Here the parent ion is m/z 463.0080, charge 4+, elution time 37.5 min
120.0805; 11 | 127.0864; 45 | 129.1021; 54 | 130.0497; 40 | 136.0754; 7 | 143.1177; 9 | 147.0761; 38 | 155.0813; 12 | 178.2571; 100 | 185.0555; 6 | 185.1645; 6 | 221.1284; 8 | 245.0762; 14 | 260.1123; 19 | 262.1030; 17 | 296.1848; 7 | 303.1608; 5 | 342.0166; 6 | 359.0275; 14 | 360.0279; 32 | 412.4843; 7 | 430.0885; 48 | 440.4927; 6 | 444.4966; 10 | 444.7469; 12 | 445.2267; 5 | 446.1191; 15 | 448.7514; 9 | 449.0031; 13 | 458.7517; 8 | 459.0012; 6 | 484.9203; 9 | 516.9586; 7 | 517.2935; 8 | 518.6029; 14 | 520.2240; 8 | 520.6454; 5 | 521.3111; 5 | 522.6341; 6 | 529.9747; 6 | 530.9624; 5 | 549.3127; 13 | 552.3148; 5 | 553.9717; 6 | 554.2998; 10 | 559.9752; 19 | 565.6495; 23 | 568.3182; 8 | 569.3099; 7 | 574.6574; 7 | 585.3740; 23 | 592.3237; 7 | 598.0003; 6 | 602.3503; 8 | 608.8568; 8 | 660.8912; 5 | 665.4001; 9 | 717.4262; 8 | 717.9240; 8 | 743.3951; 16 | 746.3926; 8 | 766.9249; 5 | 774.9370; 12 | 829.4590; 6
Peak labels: y1 147.08 | y2 262.10 | y5 602.35 | y9^2+ 552.31 | y10^2+ 608.86 | y11^2+ 665.40 | y14^3+ 565.65 | y15^3+ 598.00 | y15^4+ 448.75 | b2 155.08 | b5 520.22 | b7 746.39 | b14^3+ 529.97 | b15^3+ 568.32 | y1-NH3 130.05 | y2-NH3 245.08 | a2 127.09 | prec-NH3^4+ 458.75 | y15^4+ isotope 449.00 | prec-NH3^4+ isotope 459.00
Top hit: GPNNHLLKNMKKIVDQ (confidence 99%)
Elemental formula: C80H137N25O23S
Error: -0.6 ppm
Share of listed intensity explained: 33%
Bond coverage: 8 of 15
Source protein: Carboxypeptidase E (CPE, P16870)
Observed mass: 1848.003 Da
Order not shown by the fragments: N3-H5, K8-K11, K12-V14

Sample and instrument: The sample was prepared from Homo sapiens. The sample: material: brain tumor tissue; clinical group: medulloblastoma; extract: HLA class II immunoprecipitation (Tü39 and L243). There was no protease digestion in this experiment. Which instrument and fragmentation? Orbitrap Fusion Lumos and HCD.